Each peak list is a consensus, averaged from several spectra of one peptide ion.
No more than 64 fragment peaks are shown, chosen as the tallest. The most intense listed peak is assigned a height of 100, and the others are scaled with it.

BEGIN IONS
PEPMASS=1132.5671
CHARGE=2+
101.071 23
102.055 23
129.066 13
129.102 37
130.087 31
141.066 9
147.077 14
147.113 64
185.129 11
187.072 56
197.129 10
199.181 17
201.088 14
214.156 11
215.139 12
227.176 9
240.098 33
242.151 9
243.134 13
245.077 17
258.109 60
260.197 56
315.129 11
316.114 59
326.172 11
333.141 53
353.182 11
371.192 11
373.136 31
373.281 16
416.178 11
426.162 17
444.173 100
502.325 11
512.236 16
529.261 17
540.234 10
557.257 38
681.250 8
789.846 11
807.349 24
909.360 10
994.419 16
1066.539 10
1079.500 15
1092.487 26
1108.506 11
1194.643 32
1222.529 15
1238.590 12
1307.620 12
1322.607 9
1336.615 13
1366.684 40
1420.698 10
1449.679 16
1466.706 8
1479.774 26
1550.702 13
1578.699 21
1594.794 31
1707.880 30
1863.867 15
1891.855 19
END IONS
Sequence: ADEQILDIGDASAQELAEILK with a sodium ion in place of a proton (+21.982 Da); the site is not settled
P(correct): 99%
Protein's organism: Escherichia coli
Peak identities:
444.173: b4
147.113: y1
258.109: internal EQ
316.114: b3
187.072: b2
260.197: y2
1366.684: y13
557.257: b5
129.102: y1-H2O
240.098: internal EQ-H2O
1194.643: y11
130.087: y1-NH3
373.136: internal DEQ
1594.794: y15
1707.880: y16
1479.774: y14
101.071: Imm-Q
102.055: Imm-E
1578.699: b15
1891.855: b18
426.162: b4-H2O
529.261: a5
245.077: internal DE
199.181: internal IL-CO
373.281: y3
1863.867: a18
201.088: internal AE
1550.702: a15
243.134: internal EI
215.139: internal EI-CO
502.325: y4
185.129: internal LA
416.178: a4
353.182: internal EQI-H2O
214.156: internal QI-CO
371.192: internal EQI
540.234: b5-NH3
242.151: internal QI
227.176: internal IL

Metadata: The sample was prepared from Escherichia coli. Fragmentation was done with HCD.